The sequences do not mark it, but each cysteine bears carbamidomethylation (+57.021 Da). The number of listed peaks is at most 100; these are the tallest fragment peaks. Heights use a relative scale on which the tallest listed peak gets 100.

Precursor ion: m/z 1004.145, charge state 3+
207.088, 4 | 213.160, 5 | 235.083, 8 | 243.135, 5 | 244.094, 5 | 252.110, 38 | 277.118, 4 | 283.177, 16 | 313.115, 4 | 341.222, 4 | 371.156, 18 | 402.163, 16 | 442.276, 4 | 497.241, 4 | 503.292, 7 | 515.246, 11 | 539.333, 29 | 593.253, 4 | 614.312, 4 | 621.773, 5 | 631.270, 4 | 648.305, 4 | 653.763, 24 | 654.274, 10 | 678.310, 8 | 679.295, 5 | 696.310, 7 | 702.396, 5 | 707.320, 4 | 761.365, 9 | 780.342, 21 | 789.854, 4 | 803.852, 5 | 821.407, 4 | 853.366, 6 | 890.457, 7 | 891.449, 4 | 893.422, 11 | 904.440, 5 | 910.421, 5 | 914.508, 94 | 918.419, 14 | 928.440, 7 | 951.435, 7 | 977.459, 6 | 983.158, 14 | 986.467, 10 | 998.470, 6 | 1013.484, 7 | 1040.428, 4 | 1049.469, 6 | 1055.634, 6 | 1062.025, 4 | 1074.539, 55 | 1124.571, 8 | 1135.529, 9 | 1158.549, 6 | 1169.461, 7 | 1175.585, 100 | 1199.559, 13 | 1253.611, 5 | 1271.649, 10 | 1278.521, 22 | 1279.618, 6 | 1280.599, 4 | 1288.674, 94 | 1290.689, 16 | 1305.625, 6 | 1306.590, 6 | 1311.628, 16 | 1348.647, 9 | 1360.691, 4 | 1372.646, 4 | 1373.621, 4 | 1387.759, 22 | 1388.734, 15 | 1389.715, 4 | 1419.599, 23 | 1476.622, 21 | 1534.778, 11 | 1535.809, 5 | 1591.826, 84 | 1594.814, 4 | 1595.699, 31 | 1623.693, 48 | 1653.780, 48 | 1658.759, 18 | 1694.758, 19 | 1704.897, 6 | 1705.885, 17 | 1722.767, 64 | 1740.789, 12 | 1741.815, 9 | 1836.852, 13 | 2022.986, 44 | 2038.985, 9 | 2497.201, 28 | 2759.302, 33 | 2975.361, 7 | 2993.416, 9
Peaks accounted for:
* 503.292 = y5
* 914.508 = y9
* 1074.539 = y10 +C
* 1175.585 = y11 +T
* 1288.674 = y12 +L
* 1387.759 = y13 +V
* 1534.778 = y14 +F
* 1591.826 = y15 +G
* 1704.897 = y16 +L
* 1311.628 = y23^2
* 2759.302 = y24 +H
* 252.110 = b2 +HN
* 593.253 = b5 +HGF
* 1040.428 = b8 +M(ox)WN
* 1169.461 = b9 +E
* 653.763 = b10^2 +H
* 1419.599 = b11 +L
* 1476.622 = b12 +G
* 1623.693 = b13 +F
* 1722.767 = b14 +V
* 918.419 = b15^2 +L
* 1158.549 = y11-NH3
* 1271.649 = y12-NH3
* 235.083 = b2-NH3
* 371.156 = b3-H2O
* 1658.759 = b14-CH4SO
* 853.366 = b14-NH3^2
* 1595.699 = a13
* 1694.758 = a14
* 998.470 = precursor-NH3^3
* 213.160 = int. VL
* 244.094 = int. NE
Plausible peptides:
  HNHGFM(ox)WNEHLGFVLTCPSNLGTGLR (prob. 98%)
Formula: C133H196N40O37S2
Calculated mass: 3009.4127 Da
Share of listed intensity explained: 59%
Bond coverage: 14 of 25
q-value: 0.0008
Protein's organism: Danio rerio
Stretches of unproven order: H1-N2, G4-F5, M6-N8, P18-L21, G22-R26

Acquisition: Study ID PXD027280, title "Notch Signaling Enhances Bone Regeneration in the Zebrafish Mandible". Sample from Danio rerio. Experimental condition: material: regenerating mandible tissue. Proteins were digested with trypsin. The instrument used was Q Exactive HF. Fragment peaks have been charge-reduced to 1+ wherever their charge could be determined.